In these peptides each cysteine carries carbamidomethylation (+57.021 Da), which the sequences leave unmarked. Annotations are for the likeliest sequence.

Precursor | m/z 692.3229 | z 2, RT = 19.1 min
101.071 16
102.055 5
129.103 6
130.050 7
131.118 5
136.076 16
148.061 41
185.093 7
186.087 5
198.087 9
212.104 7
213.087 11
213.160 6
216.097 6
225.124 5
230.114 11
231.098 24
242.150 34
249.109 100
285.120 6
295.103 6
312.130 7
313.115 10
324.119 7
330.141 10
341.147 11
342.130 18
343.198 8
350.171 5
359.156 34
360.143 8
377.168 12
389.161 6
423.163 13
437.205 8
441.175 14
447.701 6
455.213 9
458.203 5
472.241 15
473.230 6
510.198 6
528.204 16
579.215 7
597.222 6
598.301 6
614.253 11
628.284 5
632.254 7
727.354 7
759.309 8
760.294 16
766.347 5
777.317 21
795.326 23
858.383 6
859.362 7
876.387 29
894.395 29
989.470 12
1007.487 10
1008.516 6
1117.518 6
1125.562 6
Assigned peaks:
| m/z | ion |
|---|---|
| 148.061 | y1 |
| 249.109 | y2 |
| 377.168 | y3 |
| 186.087 | b2 |
| 330.141 | b4 |
| 458.203 | b5 |
| 795.326 | b8 |
| 894.395 | b9 |
| 1007.487 | b10 |
| 130.050 | y1-H2O |
| 231.098 | y2-H2O |
| 359.156 | y3-H2O |
| 360.143 | y3-NH3 |
| 472.241 | y4-H2O |
| 473.230 | y4-NH3 |
| 312.130 | b4-H2O |
| 313.115 | b4-NH3 |
| 441.175 | b5-NH3 |
| 528.204 | b6-NH3 |
| 614.253 | b7-H2O |
| 777.317 | b8-H2O |
| 876.387 | b9-H2O |
| 989.470 | b10-H2O |
| 1117.518 | b11-H2O |
| 101.071 | a1 |
| 198.087 | SQ-H2O internal |
| 212.104 | QT-H2O internal |
| 213.160 | VL internal |
| 216.097 | SQ internal |
| 230.114 | QT internal |
| 242.150 | LQ internal |
| 343.198 | LQT internal |
| 350.171 | SYV internal |
| 437.205 | SSYV internal |
| 102.055 | imm(E) |
| 136.076 | imm(Y) |
Match: QGGSQSSYVLQTE 0.99
Modifications: none
Error: -0.1 ppm
Bonds covered: 8 of 12
Measured neutral mass: 1382.631 Da
Residues the ladder does not order: Q1-G2, G3-S4, S6-Y8

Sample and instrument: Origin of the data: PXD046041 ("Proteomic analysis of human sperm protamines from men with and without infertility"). Derived from Homo sapiens. Experimental condition: material: sperm; extract: acid-extracted protamines, gel bands of protamine 1 and 2. Proteolysis was carried out with trypsin. The peptides were measured on Orbitrap Fusion Lumos.